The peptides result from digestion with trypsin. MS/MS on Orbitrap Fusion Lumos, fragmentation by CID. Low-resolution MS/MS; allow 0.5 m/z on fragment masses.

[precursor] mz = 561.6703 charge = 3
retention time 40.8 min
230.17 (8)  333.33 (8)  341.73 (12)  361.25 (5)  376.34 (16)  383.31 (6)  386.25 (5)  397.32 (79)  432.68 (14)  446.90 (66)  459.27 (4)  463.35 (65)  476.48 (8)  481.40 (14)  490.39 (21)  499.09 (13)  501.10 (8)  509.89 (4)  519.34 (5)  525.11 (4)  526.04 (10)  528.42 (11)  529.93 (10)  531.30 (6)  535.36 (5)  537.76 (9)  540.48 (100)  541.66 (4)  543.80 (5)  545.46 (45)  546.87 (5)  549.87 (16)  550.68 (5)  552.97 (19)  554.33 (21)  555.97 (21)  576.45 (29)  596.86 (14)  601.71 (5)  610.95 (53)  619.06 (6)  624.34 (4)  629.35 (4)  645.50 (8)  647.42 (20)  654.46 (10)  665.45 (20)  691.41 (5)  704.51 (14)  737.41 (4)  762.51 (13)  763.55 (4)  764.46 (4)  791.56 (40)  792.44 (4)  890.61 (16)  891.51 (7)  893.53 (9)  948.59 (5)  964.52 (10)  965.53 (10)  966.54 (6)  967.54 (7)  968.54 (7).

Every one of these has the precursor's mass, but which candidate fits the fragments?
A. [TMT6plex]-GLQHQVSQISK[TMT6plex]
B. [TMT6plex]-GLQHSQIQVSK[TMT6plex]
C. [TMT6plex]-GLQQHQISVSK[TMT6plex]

A

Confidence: secure
Peak identities:
333.33: b4^2
376.34: y1
397.32: b5^2
446.90: b6^2
463.35: y2
481.40: b7-H2O^2
490.39: b7^2
509.89: y7^2
528.42: b3
545.46: b8-H2O^2
554.33: b8^2
555.97: parent-H2O^3
576.45: y3
610.95: b9^2
645.50: b10-H2O^2
647.42: b4-H2O
654.46: b10^2
665.45: b4
704.51: y4
791.56: y5
792.44: y5 iso1
890.61: y6
891.51: y6 iso1